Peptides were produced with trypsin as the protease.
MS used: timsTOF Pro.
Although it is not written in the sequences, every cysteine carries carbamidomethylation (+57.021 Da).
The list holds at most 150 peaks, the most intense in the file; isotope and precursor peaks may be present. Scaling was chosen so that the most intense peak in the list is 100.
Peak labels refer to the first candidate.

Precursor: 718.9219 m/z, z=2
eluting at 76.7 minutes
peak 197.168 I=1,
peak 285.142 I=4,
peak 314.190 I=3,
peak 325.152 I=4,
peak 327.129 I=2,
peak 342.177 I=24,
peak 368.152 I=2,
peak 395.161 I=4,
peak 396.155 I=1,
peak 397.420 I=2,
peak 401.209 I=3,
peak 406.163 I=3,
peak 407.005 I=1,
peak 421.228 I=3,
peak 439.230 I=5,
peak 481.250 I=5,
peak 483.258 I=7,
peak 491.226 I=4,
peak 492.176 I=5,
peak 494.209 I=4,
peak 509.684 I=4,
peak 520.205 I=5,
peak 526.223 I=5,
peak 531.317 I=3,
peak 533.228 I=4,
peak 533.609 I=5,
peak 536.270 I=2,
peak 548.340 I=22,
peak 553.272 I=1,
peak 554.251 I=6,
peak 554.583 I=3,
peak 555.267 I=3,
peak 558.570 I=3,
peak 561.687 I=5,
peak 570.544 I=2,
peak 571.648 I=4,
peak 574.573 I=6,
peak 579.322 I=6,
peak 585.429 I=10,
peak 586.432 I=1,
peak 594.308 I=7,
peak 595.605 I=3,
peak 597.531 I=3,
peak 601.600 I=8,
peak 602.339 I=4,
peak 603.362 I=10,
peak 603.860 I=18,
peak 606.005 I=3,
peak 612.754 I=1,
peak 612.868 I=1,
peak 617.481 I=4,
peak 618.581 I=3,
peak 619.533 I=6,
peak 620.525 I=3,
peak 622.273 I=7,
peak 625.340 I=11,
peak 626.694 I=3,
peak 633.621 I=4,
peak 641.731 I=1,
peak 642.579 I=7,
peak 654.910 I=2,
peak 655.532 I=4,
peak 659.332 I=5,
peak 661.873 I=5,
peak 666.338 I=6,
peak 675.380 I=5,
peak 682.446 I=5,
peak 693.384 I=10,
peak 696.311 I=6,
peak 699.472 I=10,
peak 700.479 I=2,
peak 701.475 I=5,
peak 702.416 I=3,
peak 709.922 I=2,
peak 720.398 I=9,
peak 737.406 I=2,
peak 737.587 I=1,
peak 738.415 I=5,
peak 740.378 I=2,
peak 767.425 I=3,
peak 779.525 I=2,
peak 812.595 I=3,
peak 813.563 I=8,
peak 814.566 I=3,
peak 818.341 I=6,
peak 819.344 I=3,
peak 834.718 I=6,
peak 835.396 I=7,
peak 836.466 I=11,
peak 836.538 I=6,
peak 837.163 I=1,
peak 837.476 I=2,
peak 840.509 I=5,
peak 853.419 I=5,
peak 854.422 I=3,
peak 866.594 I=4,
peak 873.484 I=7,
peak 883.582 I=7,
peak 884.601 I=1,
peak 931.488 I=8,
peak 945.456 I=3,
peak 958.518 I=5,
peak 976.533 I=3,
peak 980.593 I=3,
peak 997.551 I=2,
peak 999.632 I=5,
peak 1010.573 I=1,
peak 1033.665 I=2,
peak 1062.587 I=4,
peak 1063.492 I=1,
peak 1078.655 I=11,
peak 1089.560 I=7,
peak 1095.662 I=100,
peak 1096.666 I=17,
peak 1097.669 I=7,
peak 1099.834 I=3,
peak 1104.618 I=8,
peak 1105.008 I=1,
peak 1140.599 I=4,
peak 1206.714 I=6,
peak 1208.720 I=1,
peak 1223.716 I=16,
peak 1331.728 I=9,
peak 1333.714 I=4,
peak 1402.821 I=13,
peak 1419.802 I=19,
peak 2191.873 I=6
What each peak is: 585.43 (y5), 699.47 (y6 +N), 883.58 (y8 +AL), 1095.66 (y10 +PD), 548.34 (y10^2), 1223.72 (y11 +Q), 342.18 (b3 +VNQ), 439.23 (b4 +P), 554.25 (b5 +D), 682.45 (y6-17), 980.59 (y9-18), 1078.66 (y10-17), 1206.71 (y11-17), 603.36 (y11-18^2), 603.86 (y11-17^2), 325.15 (b3-17), 835.40 (b8-17), 709.92 (parent-18^2), 586.43 (y5 iso1), 700.48 (y6 iso1), 1096.67 (y10 iso1), 1097.67 (y10 iso2)
Interpretation: VNQPDALNLLVLK
How sure: 99%
PTMs: none; Formula: C65H113N17O19; Share of listed intensity explained: 39%; Observed mass: 1435.829 Da